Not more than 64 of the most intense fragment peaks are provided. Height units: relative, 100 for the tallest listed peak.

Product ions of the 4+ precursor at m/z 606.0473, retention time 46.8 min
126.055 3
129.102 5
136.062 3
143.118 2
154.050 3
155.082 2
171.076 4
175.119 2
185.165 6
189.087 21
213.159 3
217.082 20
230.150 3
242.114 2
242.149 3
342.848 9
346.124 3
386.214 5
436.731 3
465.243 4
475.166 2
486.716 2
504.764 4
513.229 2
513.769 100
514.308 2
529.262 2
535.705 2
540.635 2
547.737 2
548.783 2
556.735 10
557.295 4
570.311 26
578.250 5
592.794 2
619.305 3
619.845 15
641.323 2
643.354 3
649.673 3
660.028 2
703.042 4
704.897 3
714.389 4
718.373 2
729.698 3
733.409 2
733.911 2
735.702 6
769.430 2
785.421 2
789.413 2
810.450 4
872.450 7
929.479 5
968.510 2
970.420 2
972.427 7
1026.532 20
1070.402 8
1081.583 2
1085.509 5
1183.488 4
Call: SEEETKT(ph)AGGIVLPGSAAEKPNR
Posterior probability: 85%
Could also be: SEEET(ph)KTAGGIVLPGSAAEKPNR, probability 10%
Molecular formula: C98H166N29O40P | Theoretical neutral mass: 2420.1584 Da | Mass error: +0.7 ppm | Bonds covered: 17 of 22 | From protein: Co-chaperonin GroES (groES, P30720) | Organism: Pseudomonas aeruginosa | Measured neutral mass: 2420.160 Da | Order not fixed by the main ion series: S1-E2, T5-A8, P21-N22
Peak assignments, assuming the first: 175.119 [y1] | 386.214 [y3] | 514.308 [y4] | 643.354 [y5] | 714.389 [y6] | 785.421 [y7] | 872.450 [y8] | 436.731 [y8 2+] | 929.479 [y9] | 465.243 [y9 2+] | 1026.532 [y10] | 513.769 [y10 2+] | 342.848 [y10 3+] | 570.311 [y11 2+] | 619.845 [y12 2+] | 704.897 [y14 2+] | 733.409 [y15 2+] | 649.673 [y19 3+] | 735.702 [y21 3+] | 217.082 [b2] | 346.124 [b3] | 475.166 [b4] | 1070.402 [b10] | 535.705 [b10 2+] | 1183.488 [b11] | 504.764 [y10-H2O 2+] | 810.450 [y17-H3PO4 2+] | 972.427 [b10-H3PO4] | 486.716 [b10-H3PO4 2+] | 1085.509 [b11-H3PO4] | 592.794 [b12-H3PO4 2+] | 189.087 [a2] | 155.082 [int PG] | 185.165 [int IV-CO] | 213.159 [int IV] | 230.150 [int TK] | 242.114 [int PGS] | 513.229 [int PGSAAE] | 733.911 [y15 2+ iso1]

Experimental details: The sample is from Pseudomonas aeruginosa PAO1. Sample conditions: strain: PAO1; genotype: overexpression of pfkA-pfkB-pfpC (KKP) from pHERD20T; treatment: L-arabinose induction; medium: LB with ampicillin. The sample was digested using trypsin. For these measurements the instrument was Q Exactive HF and fragmentation was done by HCD.